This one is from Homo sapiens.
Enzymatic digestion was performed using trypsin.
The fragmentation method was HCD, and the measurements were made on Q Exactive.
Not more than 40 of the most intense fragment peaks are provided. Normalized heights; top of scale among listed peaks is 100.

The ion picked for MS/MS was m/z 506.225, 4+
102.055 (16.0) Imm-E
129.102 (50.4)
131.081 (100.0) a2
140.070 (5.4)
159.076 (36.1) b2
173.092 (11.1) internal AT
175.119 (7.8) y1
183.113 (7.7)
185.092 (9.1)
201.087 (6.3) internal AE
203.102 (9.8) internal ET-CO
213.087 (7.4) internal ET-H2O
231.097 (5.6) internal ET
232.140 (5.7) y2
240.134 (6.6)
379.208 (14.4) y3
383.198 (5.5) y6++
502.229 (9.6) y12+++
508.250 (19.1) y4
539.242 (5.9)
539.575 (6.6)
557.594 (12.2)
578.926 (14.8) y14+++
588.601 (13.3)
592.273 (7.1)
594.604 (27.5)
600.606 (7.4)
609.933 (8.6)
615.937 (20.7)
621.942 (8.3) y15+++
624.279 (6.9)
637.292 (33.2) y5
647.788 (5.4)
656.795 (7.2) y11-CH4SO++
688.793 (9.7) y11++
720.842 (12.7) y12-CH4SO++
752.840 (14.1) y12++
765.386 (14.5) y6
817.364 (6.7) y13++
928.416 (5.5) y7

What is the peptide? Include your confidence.
#1 SAETEKEM[+15.9949]ATM[+31.9898]KEEFGR, 0.90

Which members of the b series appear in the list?
b2.

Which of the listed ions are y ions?
y1, y2, y3, y4, y5, y6, y7, y11, y12, y13, y14 and y15.

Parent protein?
Myosin-6 (MYH6, P13533), residues 844 to 860.